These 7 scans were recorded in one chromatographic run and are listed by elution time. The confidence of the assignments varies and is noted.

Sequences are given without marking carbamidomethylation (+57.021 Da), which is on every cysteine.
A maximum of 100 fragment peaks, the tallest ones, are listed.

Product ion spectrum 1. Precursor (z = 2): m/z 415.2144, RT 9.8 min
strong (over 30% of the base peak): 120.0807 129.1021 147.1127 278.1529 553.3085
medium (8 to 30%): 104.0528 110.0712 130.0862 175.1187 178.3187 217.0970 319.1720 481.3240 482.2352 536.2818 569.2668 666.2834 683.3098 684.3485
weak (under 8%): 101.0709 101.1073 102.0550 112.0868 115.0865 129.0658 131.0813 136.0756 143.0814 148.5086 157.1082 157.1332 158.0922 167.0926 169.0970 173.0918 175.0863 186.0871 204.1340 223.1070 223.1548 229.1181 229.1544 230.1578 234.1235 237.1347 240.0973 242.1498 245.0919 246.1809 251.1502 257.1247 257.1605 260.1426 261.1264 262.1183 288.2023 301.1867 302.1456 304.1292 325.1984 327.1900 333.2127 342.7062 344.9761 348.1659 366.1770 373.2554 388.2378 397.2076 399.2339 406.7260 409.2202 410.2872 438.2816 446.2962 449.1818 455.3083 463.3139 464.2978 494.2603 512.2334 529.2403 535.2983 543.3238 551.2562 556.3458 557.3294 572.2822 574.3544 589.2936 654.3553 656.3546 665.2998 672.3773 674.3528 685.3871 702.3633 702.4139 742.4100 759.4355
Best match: HLDYPGK, strong, 95%
Ions assigned: 101.1073 = immonium K; 110.0712 = immonium H; 129.1021 = y1-H2O; 130.0862 = y1-NH3; 136.0756 = immonium Y; 147.1127 = y1; 204.1340 = y2; 223.1548 = a2; 251.1502 = b2; 301.1867 = y3; 348.1659 = b3-H2O; 366.1770 = b3; 529.2403 = b4; 665.2998 = b6-H2O; 674.3528 = y6-H2O; 683.3098 = b6

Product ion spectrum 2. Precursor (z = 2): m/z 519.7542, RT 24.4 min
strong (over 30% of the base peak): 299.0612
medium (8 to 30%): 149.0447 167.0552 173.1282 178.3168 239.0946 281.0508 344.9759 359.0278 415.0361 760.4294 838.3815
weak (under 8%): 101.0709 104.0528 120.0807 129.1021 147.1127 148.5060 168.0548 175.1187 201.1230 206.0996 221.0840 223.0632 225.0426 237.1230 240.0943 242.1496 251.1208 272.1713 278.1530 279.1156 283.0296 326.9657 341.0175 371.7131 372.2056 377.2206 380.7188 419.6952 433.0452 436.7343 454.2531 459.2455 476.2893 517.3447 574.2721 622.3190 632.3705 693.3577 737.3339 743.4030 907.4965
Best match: TVTYDFHR, strong, 90%
Ions assigned: 120.0807 = immonium F; 173.1282 = a2; 175.1187 = y1; 201.1230 = b2; 419.6952 = y6++; 459.2455 = y3; 574.2721 = y4; 737.3339 = y5; 838.3815 = y6

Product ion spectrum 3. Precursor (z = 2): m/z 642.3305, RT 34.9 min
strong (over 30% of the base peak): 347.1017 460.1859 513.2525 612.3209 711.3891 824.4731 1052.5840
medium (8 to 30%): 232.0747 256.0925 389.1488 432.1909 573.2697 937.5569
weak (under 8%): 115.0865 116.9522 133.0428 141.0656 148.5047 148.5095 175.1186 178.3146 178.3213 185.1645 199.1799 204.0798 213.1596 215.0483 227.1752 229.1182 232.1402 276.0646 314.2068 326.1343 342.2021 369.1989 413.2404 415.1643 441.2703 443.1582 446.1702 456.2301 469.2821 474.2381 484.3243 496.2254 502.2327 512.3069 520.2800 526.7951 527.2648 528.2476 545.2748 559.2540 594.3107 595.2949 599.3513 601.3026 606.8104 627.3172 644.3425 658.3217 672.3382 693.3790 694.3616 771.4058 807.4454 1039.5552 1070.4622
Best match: ACDLIVVGSHGR, very strong, 99%
Ions assigned: 133.0428 = immonium C(cam); 175.1186 = y1; 185.1645 = internal IV-CO; 199.1799 = internal LI-CO; 204.0798 = a2; 213.1596 = internal IV; 227.1752 = internal LI; 229.1182 = internal DL; 232.0747 = b2; 232.1402 = y2; 276.0646 = internal CD; 342.2021 = internal DLI; 347.1017 = b3; 369.1989 = y3; 389.1488 = internal CDL; 432.1909 = a4; 441.2703 = internal DLIV; 456.2301 = y4; 460.1859 = b4; 469.2821 = y9++; 496.2254 = y5-NH3; 502.2327 = internal CDLI; 513.2525 = y5; 526.7951 = y10++; 545.2748 = a5; 573.2697 = b5; 594.3107 = y6-H2O; 595.2949 = y6-NH3; 606.8104 = y11++; 612.3209 = y6; 644.3425 = a6; 672.3382 = b6; 693.3790 = y7-H2O; 694.3616 = y7-NH3; 711.3891 = y7; 771.4058 = b7; 807.4454 = y8-NH3; 824.4731 = y8; 937.5569 = y9; 1052.5840 = y10

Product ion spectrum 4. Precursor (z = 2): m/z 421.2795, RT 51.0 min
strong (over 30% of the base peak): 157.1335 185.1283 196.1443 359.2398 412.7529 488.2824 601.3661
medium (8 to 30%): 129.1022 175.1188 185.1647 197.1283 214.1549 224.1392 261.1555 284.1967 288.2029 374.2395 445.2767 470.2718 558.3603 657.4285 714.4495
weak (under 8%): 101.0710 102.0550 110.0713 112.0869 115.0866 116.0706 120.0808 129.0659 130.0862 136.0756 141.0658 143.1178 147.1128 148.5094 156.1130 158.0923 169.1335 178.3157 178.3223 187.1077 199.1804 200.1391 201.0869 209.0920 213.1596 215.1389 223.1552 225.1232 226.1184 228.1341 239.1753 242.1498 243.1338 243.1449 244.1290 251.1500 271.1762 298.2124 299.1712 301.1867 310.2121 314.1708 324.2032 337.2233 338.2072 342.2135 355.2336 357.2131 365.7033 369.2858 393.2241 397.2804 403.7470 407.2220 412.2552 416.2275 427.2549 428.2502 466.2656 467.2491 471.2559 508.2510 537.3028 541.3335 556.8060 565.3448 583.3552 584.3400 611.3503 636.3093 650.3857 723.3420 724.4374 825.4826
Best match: ALVIAINK, very weak, 35% / ALVIALNK, very weak, 30% / AIVIALNK, very weak, 30%
The I/L forms fit the peaks equally well.
Ions assigned, assuming the first: 129.1022 = y1-H2O; 130.0862 = y1-NH3; 147.1128 = y1; 157.1335 = a2; 185.1283 = b2; 243.1449 = y2-H2O; 244.1290 = y2-NH3; 261.1555 = y2; 284.1967 = b3; 298.2124 = internal IAI; 299.1712 = internal AIN; 357.2131 = y3-NH3; 369.2858 = a4; 374.2395 = y3; 397.2804 = b4; 412.2552 = internal IAIN; 428.2502 = y4-NH3; 445.2767 = y4; 541.3335 = y5-NH3; 558.3603 = y5; 657.4285 = y6
Likely interfering peptide: GILHEEFHSQDFAR, charge 4, m/z 422.21; its peaks: 175.1188 = y1; 393.2241 = y3; 508.2510 = y4; 636.3093 = y5; 723.3420 = y6

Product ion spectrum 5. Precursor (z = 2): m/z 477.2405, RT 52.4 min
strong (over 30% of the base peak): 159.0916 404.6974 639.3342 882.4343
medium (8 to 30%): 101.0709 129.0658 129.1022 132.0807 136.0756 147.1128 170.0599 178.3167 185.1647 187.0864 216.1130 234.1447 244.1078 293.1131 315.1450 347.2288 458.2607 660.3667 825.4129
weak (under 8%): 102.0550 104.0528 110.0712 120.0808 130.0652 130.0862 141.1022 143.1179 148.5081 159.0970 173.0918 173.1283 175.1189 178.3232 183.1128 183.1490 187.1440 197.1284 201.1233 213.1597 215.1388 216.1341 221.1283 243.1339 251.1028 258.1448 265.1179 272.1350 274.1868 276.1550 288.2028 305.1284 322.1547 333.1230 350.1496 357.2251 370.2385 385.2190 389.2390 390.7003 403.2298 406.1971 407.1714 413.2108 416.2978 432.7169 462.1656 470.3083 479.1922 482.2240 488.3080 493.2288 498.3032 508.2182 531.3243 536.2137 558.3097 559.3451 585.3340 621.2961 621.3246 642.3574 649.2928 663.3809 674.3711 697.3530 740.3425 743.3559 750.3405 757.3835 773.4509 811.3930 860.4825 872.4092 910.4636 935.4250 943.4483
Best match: AGWYELSK, very strong, 99%
Ions assigned: 101.0709 = a2; 102.0550 = immonium E; 129.0658 = b2; 129.1022 = y1-H2O; 130.0862 = y1-NH3; 136.0756 = immonium Y; 147.1128 = y1; 159.0916 = immonium W; 173.1283 = internal LS-CO; 183.1128 = internal LS-H2O; 201.1233 = internal LS; 215.1388 = internal EL-CO; 216.1130 = internal GW-CO; 216.1341 = y2-H2O; 234.1447 = y2; 243.1339 = internal EL; 244.1078 = internal GW; 265.1179 = internal YE-CO; 293.1131 = internal YE; 315.1450 = b3; 322.1547 = internal WY-CO; 347.2288 = y3; 350.1496 = internal WY; 404.6974 = y6-NH3++; 406.1971 = internal YEL; 407.1714 = internal GWY; 413.2108 = y6++; 432.7169 = y7-H2O++; 458.2607 = y4-H2O; 479.1922 = internal WYE; 493.2288 = internal YELS; 536.2137 = internal GWYE; 621.3246 = y5-H2O; 639.3342 = y5; 825.4129 = y6; 882.4343 = y7

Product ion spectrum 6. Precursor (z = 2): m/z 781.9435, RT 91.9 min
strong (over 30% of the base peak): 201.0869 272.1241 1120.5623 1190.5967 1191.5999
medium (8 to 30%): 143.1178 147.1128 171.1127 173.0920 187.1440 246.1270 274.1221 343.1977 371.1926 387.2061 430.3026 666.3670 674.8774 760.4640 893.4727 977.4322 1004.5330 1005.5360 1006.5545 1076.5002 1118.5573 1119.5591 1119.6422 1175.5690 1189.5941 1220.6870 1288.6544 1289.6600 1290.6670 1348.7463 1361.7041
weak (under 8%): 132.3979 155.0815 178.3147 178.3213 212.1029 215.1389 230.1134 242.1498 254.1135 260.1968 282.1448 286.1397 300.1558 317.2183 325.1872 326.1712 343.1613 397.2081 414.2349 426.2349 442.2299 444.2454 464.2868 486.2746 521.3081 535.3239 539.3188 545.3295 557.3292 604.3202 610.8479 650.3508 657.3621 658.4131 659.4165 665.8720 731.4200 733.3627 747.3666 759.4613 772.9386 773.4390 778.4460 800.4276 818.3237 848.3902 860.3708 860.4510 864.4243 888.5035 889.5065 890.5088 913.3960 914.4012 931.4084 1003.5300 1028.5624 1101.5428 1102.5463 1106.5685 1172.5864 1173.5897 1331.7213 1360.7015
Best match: TIQTLIDKDAFGLK, very strong, 99%
Ions assigned: 147.1128 = y1; 187.1440 = a2; 215.1389 = b2; 260.1968 = y2; 317.2183 = y3; 325.1872 = b3-H2O; 326.1712 = b3-NH3; 343.1977 = b3; 426.2349 = b4-H2O; 444.2454 = b4; 464.2868 = y4; 535.3239 = y5; 539.3188 = b5-H2O; 557.3292 = b5; 610.8479 = y11++; 650.3508 = y6; 665.8720 = y12-H2O++; 666.3670 = y12-NH3++; 674.8774 = y12++; 731.4200 = y13++; 772.9386 = precursor-H2O++; 773.4390 = precursor-H2O++ M+1; 778.4460 = y7; 893.4727 = y8; 1006.5545 = y9; 1028.5624 = b9; 1119.6422 = y10; 1220.6870 = y11; 1331.7213 = y12-NH3; 1348.7463 = y12
Likely interfering peptide: AEAVADDETLDGLIK, charge 2, m/z 780.40; its peaks: 201.0869 = b2; 272.1241 = b3; 371.1926 = b4; 430.3026 = y4; 442.2299 = b5; 545.3295 = y5; 658.4131 = y6; 759.4613 = y7; 888.5035 = y8; 1003.5300 = y9; 1118.5573 = y10; 1189.5941 = y11; 1288.6544 = y12

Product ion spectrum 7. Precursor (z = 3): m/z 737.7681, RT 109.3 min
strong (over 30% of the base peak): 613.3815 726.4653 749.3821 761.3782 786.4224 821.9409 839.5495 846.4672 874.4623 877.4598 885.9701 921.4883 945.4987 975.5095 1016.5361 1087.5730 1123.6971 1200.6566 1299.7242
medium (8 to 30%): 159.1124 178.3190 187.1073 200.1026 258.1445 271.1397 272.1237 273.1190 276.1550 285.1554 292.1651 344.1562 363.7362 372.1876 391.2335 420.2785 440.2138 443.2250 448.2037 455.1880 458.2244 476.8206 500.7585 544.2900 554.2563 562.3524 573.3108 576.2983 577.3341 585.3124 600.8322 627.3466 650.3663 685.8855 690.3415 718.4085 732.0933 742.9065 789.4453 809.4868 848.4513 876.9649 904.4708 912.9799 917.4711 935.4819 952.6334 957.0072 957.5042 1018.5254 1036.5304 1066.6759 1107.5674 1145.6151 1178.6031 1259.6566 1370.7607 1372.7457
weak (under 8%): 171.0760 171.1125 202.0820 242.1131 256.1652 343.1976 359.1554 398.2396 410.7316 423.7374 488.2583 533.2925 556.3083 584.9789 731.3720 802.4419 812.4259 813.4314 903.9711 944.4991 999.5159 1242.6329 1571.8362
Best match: RFPVIILINGIEGAGKGETVK, very strong, 99%
Ions assigned: 258.1445 = y5-H2O++; 285.1554 = internal ING; 363.7362 = b6++; 372.1876 = internal GKGE; 398.2396 = internal LING; 420.2785 = b7++; 423.7374 = y9++; 476.8206 = b8++; 488.2583 = y10++; 533.2925 = y5; 562.3524 = b10++; 573.3108 = y12++; 613.3815 = b5; 718.4085 = y7; 726.4653 = b6; 732.0933 = precursor-NH3+++; 789.4453 = y8; 839.5495 = b7; 846.4672 = y9; 952.6334 = b8; 957.5042 = y10-H2O; 975.5095 = y10; 1066.6759 = b9; 1123.6971 = b10; 1145.6151 = y12; 1242.6329 = y13-NH3; 1259.6566 = y13; 1372.7457 = y14
Likely interfering peptide: YKVSVGDVSTAAQASNAVLAAAIANKGDEK, charge 4, m/z 737.89; its peaks: 276.1550 = y2; 292.1651 = b2; 391.2335 = b3; 448.2037 = y4; 576.2983 = y5; 577.3341 = b5; 690.3415 = y6; 749.3821 = b7; 761.3782 = y7; 848.4513 = b8; 874.4623 = y8; 935.4819 = b9; 945.4987 = y9; 1016.5361 = y10; 1036.5304 = b10; 1087.5730 = y11; 1107.5674 = b11; 1178.6031 = b12; 1200.6566 = y12; 1299.7242 = y13; 1370.7607 = y14; 1571.8362 = y16

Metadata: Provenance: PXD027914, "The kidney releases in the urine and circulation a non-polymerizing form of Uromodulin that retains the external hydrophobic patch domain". The study asks whether a non-polymerizing form of uromodulin that keeps the external hydrophobic patch (THP+EHP) exists in urine and serum. Uromodulin was immunoprecipitated from human urine (after removing polymerizing THP) or from serum and digested with trypsin or chymotrypsin to map its C terminus by LC-MS/MS with different fragmentation modes. Conditions of this sample: organism: Homo sapiens; method: Orbitrap Fusion Lumos, trypsin digest, EThcD. Enzyme: trypsin. Peptide fragmentation: HCD.